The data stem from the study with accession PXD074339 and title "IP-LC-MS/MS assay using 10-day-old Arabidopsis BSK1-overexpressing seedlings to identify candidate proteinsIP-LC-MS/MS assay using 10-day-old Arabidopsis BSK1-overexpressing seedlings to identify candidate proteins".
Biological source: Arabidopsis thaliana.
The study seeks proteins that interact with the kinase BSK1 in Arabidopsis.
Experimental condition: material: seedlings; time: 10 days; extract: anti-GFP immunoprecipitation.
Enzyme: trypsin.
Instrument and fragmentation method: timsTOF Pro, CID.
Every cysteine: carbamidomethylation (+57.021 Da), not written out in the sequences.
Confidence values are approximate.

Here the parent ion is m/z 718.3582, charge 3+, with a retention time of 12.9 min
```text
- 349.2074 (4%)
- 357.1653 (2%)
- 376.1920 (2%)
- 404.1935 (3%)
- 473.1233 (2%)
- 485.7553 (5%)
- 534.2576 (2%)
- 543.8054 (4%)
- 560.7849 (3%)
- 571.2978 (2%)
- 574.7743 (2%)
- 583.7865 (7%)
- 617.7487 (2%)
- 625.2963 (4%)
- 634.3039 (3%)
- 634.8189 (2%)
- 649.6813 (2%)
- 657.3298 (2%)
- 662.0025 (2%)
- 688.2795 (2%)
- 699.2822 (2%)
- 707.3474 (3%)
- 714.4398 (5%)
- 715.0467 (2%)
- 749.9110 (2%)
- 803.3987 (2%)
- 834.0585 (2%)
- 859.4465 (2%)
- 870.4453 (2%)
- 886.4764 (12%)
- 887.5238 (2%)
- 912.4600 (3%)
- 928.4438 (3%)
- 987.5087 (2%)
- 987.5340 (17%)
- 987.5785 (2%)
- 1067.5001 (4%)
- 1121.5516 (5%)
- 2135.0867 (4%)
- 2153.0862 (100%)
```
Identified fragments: y6-NH3²⁺ (349.2074) | y9-NH3²⁺ (485.7553) | b5-NH3 (534.2576) | y10²⁺ (543.8054) | b11-H2O²⁺ (574.7743) | b11²⁺ (583.7865) | b12-H2O²⁺ (625.2963) | b12²⁺ (634.3039) | y6 (714.4398) | y16²⁺ (870.4453) | y8 (886.4764) | y9 (987.5340) | b10 (1067.5001) | precursor (2153.0862)
Putative IDs:
  VAKDHSEQGDVTGDNIRPSK - 0.60
Neutral mass: 2152.053 Da